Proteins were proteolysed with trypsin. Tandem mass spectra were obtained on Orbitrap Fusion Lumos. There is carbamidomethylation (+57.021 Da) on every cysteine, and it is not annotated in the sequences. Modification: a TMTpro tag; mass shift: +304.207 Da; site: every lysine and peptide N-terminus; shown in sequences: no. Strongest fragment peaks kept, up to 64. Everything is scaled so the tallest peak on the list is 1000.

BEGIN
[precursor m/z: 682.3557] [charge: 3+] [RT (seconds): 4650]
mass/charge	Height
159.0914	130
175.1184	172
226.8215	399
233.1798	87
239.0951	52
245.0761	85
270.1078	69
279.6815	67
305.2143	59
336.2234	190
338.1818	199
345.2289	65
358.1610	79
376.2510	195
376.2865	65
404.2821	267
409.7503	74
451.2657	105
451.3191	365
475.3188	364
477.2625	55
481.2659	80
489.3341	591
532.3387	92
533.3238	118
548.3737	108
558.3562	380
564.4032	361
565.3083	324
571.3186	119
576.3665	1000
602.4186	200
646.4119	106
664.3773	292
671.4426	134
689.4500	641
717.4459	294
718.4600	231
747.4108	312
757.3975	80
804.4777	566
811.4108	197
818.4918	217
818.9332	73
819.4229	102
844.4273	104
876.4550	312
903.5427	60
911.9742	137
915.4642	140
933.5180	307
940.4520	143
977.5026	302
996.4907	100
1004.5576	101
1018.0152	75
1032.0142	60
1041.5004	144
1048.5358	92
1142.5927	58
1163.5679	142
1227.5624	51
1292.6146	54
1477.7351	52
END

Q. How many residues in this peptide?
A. It contains 15 residues.

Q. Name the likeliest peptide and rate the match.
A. VATLEDATEM[Oxidation]VNLYR, secure

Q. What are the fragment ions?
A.
ion	m/z
b3	576.3665
b4	689.4500
b3-H2O	558.3562
b2	475.3188
y4	565.3083
y6-CH4SO	747.4108
y7-CH4SO	876.4550
b6	933.5180
y8-CH4SO	977.5026
y5	664.3773
b1	404.2821
b5	818.4918
y2	338.1818
y6	811.4108
y1	175.1184
y8	1041.5004
y7	940.4520
y10-CH4SO	1163.5679
b4-H2O	671.4426
a3	548.3737
y3	451.2657
b7	1004.5576
y9-CH4SO	1048.5358
int. ED	245.0761
int. LED	358.1610
a1	376.2865
cleaved tag	305.2143
y11-CH4SO	1292.6146
y10	1227.5624

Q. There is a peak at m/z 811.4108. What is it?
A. What appears at m/z 811.4108 is y6, namely the last 6 residues (MVNLYR), charge 1+.

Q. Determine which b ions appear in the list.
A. b1, b2, b3, b4, b5, b6 and b7.

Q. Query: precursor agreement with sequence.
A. The calculated value is m/z 682.3563, and the resulting error is -0.9 ppm.